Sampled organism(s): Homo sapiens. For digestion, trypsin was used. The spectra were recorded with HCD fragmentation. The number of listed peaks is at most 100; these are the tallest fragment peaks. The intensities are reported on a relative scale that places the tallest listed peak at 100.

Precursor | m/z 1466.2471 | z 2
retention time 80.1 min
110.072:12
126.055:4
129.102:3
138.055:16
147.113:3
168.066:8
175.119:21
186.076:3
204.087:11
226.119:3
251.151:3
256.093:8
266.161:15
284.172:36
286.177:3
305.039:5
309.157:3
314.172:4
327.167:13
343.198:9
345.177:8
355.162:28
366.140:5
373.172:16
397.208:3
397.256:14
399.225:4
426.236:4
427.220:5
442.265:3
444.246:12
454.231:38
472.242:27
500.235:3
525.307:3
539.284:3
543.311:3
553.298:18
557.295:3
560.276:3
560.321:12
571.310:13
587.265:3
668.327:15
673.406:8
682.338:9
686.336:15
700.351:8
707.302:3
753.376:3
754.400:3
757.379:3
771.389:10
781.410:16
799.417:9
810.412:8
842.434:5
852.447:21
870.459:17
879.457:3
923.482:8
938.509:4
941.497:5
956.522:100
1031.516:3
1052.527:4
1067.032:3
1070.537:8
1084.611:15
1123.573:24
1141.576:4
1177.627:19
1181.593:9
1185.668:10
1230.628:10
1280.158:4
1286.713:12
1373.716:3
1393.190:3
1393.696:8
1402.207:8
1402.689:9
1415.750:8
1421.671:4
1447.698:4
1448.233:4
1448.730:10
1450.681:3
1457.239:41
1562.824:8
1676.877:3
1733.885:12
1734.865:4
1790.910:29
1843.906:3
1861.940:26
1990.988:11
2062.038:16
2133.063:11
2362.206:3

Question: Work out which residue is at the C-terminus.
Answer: K, lysine.

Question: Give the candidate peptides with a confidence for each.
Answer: EGSVVVDLAAEAGGNFETTKPGELYIHK
Probability: 99%
Also possible: -

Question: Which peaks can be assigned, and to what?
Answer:
- H immonium, 110.072
- y1-18, 129.102
- y1, 147.113
- internal IH, 251.151
- b3-18, 256.093
- y2-18, 266.161
- y2, 284.172
- internal SVV, 286.177
- internal VVD, 314.172
- internal GSVV, 343.198
- a4, 345.177
- b4-18, 355.162
- b4, 373.172
- internal PGEL, 397.208
- y3, 397.256
- internal VDLA, 399.225
- a5, 444.246
- b5-18, 454.231
- b5, 472.242
- a6, 543.311
- b6-18, 553.298
- internal PGELY, 560.276
- y4, 560.321
- b6, 571.310
- b7-18, 668.327
- y5, 673.406
- b7, 686.336
- b8-18, 781.410
- b8, 799.417
- b9-18, 852.447
- b9, 870.459
- b10-18, 923.482
- y8-18, 938.509
- b10, 941.497
- y8, 956.522
- y19^2+, 1031.516
- b11-18, 1052.527
- y20^2+, 1067.032
- b11, 1070.537
- y9, 1084.611
- y21^2+, 1123.573
- b12, 1141.576
- y10, 1185.668
- y23^2+, 1230.628
- y24^2+, 1280.158
- y11, 1286.713
- b27^2+, 1393.190
- b27^2+ M+1, 1393.696
- y12, 1415.750
- p-18^2+, 1457.239
- y13, 1562.824
- y14, 1676.877
- y15, 1733.885
- y16, 1790.910
- y17, 1861.940
- y18, 1990.988
- y19, 2062.038
- y20, 2133.063

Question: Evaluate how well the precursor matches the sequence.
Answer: By calculation the m/z is 1466.2404, which means an error of +4.6 ppm.

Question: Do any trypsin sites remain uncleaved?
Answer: No, none.

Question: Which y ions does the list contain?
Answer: y1, y2, y3, y4, y5, y8, y9, y10, y11, y12, y13, y14, y15, y16, y17, y18, y19, y20, y21, y23 and y24.